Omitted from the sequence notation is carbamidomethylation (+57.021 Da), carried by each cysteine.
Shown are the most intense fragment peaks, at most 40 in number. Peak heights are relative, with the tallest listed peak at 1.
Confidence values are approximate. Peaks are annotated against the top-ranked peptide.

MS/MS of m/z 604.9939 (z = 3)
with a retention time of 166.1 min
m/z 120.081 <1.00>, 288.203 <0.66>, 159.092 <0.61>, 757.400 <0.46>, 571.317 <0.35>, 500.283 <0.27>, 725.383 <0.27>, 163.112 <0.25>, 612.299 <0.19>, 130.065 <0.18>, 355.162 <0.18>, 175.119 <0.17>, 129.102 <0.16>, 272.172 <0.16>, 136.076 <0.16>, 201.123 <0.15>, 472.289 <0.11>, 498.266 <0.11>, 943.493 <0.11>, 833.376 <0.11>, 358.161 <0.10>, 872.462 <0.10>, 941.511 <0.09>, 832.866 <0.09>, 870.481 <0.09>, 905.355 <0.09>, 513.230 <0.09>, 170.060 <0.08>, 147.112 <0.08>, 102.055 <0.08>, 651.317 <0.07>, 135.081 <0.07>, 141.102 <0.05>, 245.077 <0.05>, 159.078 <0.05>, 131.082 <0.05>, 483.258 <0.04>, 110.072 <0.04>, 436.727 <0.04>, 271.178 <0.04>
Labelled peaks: {"175.119": "y(1) +R", "288.203": "y(2) +L", "500.283": "y(4) +PD", "571.317": "y(5) +A", "757.400": "y(6) +W", "870.481": "y(7) +L", "941.511": "y(8) +A", "355.162": "b(4)", "513.230": "b(6) +TG", "612.299": "b(7) +V", "725.383": "b(8) +L", "872.462": "b(9) +F", "943.493": "b(10) +A", "271.178": "y(2)-NH3", "483.258": "y(4)-NH3", "141.102": "a(2)", "131.082": "int TG-CO", "159.078": "int TG", "120.081": "imm F", "159.092": "imm W"}
Assignment: PAADTGVLFALWAPDLR
Reliability: almost certain
Mods: none
Formula: C85H129N21O23
Precursor mass error: +1.6 ppm
Bond coverage: 11 of 16
Protein: Growth arrest-specific protein 6 (GAS6, Q14393)
Organism: Homo sapiens
Observed mass: 1811.960 Da

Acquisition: Biological source: Homo sapiens. Enzymatic digestion was performed using trypsin. Fragmentation = HCD.